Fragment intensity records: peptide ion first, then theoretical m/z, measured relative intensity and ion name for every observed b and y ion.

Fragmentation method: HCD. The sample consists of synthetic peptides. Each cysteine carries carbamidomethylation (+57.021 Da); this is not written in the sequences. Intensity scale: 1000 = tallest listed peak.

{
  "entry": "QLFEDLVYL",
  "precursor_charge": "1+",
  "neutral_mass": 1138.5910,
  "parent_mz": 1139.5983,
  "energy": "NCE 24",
  "data": [[242.150,20,"b2"],[389.218,20,"b3"],[518.261,70,"b4"],[633.288,120,"b5"],[746.372,410,"b6"],[751.387,20,"y6"],[845.440,1000,"b7"],[898.456,20,"y7"],[1008.504,370,"b8"]]
}

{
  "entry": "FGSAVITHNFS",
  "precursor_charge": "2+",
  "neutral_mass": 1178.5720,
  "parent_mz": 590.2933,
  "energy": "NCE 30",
  "data": [[106.050,230,"y1"],[205.097,940,"b2"],[253.118,220,"y2"],[292.129,640,"b3"],[363.166,310,"b4"],[367.161,60,"y3"],[407.216,40,"b8++"],[409.214,100,"y7++"],[462.235,270,"b5"],[464.238,90,"b9++"],[504.220,590,"y4"],[575.319,80,"b6"],[605.268,820,"y5"],[718.352,1000,"y6"],[813.425,60,"b8"],[817.420,620,"y7"],[888.457,290,"y8"],[927.468,310,"b9"],[975.489,340,"y9"],[1032.511,390,"y10"]]
}

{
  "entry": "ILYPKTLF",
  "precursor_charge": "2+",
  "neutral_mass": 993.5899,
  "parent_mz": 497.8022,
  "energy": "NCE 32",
  "data": [[166.086,180,"y1"],[227.175,660,"b2"],[279.170,30,"y2"],[303.186,60,"y5++"],[380.218,30,"y3"],[384.718,50,"y6++"],[508.313,210,"y4"],[605.366,1000,"y5"],[716.434,70,"b6"],[768.429,640,"y6"],[829.518,20,"b7"],[881.513,60,"y7"]]
}